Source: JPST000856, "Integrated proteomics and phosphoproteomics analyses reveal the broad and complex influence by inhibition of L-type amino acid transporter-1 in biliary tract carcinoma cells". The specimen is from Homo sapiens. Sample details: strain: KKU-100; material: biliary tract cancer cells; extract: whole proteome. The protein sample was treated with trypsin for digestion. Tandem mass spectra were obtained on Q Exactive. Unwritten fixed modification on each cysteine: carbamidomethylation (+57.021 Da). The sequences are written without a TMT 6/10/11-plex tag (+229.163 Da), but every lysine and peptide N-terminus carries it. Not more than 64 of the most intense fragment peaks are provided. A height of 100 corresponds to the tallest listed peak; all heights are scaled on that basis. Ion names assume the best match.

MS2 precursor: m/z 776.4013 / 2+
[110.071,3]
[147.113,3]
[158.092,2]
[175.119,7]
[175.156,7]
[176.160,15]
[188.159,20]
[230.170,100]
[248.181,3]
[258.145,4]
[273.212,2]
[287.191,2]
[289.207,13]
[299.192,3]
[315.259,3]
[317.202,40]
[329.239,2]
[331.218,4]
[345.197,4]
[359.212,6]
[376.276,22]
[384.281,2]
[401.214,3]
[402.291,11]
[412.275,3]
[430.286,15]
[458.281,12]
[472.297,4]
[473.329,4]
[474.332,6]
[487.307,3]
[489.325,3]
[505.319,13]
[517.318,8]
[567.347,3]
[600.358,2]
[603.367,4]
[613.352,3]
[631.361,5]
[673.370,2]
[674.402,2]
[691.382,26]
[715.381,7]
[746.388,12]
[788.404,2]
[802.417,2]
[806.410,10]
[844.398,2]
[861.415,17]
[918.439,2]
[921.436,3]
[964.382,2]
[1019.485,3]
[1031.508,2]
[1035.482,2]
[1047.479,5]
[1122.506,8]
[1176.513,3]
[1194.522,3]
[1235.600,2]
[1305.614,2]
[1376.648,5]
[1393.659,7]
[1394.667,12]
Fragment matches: 376.28 y1 +K, 505.32 y2 +E, 691.38 y4 +GE, 806.41 y5 +D, 921.44 y6 +D, 1035.48 y7 +N, 1122.51 y8 +S, 1235.60 y9 +I, 317.20 b1 +S, 430.29 b2 +I, 517.32 b3 +S, 631.36 b4 +N, 746.39 b5 +D, 861.42 b6 +D, 918.44 b7 +G, 1047.48 b8 +E, 1176.51 b9 +E, 487.31 y2-H2O, 673.37 y4-H2O, 788.40 y5-H2O, 412.28 b2-H2O, 613.35 b4-H2O, 289.21 a1, 402.29 a2, 489.33 a3, 603.37 a4, 1019.49 a8, 230.17 tag ion
Proposed sequence: SISNDDGEEK
Estimated probability: 99%
Calculated monoisotopic mass: 1550.7830 Da
Precursor mass error: +3.3 ppm
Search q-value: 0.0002
Protein: Biorientation of chromosomes in cell division protein 1-like 1 (BOD1L1, Q8NFC6)
Residues: 2930-2939